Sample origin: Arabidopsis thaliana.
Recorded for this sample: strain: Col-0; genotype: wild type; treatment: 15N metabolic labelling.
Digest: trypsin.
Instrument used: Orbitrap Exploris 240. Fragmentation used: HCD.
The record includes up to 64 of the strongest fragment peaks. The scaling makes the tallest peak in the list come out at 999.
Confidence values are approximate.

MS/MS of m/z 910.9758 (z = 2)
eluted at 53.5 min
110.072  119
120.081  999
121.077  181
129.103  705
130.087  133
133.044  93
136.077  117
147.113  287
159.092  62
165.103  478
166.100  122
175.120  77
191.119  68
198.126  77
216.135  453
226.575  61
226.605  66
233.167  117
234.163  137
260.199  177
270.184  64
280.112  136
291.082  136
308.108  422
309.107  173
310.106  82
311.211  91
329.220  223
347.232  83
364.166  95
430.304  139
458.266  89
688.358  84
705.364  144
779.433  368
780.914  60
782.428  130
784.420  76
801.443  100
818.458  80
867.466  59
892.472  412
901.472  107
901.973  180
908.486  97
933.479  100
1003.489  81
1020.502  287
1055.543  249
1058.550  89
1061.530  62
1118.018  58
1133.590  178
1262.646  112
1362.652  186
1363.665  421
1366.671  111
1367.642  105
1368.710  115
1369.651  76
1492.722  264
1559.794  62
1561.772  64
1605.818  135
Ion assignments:
y1 +K: 147.113
y2 +L: 260.199
y4 +GI: 430.304
y6 +C[+57.0215]D: 705.364
y7 +I: 818.458
y8 +D: 933.479
y9 +S: 1020.502
y10 +L: 1133.590
y11 +E: 1262.646
y12 +T: 1363.665
y13 +E: 1492.722
y14 +I: 1605.818
y15++ +K: 867.466
b2 +SK: 216.135
b3 +I: 329.220
b4 +E: 458.266
b6 +TE: 688.358
b7 +L: 801.443
b9 +SD: 1003.489
b14: 1561.772
y1-H2O: 129.103
y1-NH3: 130.087
b2-H2O: 198.126
b3-H2O: 311.211
b7-NH3: 784.420
precursor-H2O++: 901.973
imm. C(cam): 133.044
First choice: SKIETELSDIC[+57.0215]DGILK
Match confidence: 99%
Alternatives: -
PTMs: carbamidomethylation on C11
Molecular formula: C77H133N19O29S
Cleavages seen: 13 of 15
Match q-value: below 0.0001
Precursor neutral mass: 1819.937 Da